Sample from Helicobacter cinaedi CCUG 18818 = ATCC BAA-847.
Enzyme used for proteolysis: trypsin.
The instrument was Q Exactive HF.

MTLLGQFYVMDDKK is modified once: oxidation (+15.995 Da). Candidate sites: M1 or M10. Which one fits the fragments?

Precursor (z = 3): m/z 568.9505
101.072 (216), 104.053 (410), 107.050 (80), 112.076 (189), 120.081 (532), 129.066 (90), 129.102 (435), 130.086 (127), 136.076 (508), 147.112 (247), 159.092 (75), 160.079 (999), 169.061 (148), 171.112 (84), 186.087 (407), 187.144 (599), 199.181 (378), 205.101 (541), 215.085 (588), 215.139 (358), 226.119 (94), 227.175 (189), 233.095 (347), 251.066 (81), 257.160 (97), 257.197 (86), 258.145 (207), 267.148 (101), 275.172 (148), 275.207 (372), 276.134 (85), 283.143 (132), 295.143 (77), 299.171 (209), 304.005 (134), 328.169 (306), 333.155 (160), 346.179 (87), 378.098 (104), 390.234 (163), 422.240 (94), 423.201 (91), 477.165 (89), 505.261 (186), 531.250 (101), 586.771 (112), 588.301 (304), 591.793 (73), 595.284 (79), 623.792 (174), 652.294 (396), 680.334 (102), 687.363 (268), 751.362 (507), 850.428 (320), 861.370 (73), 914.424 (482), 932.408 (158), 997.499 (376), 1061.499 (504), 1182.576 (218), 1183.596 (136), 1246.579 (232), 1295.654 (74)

The fragment evidence, y6 at 751.362, y7 at 914.424 and y8 at 1061.499, agrees with M10 but not with M1. The modification resides on M10; written in full, MTLLGQFYVM[+15.9949]DDKK.

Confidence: 99%
Ion assignments:
101.072 Imm-Q
104.053 Imm-M
120.081 Imm-F
129.102 y1-H2O
130.086 y1-NH3
136.076 Imm-Y
147.112 y1
171.112 int(LG)
186.087 int(GQ)
187.144 int(TL-CO)
199.181 int(LL-CO)
205.101 a2
215.085 b2-H2O
215.139 int(TL)
227.175 int(LL)
233.095 b2
257.197 y2-H2O
275.207 y2
276.134 int(QF)
299.171 int(LGQ)
328.169 b3-H2O
333.155 int(GQF)
346.179 b3
378.098 int(M[+15.9949]DD)
390.234 y3
477.165 int(VM[+15.9949]DD)
505.261 y4
531.250 y8++
586.771 y9-NH3++
588.301 y5-CH4SO
591.793 y10-CH4SO++
595.284 y9++
623.792 y10++
652.294 y5
680.334 y11++
687.363 y6-CH4SO
751.362 y6
850.428 y7-CH4SO
914.424 y7
997.499 y8-CH4SO
1061.499 y8
1182.576 b10-H2O
1246.579 y10
1295.654 y11-CH4SO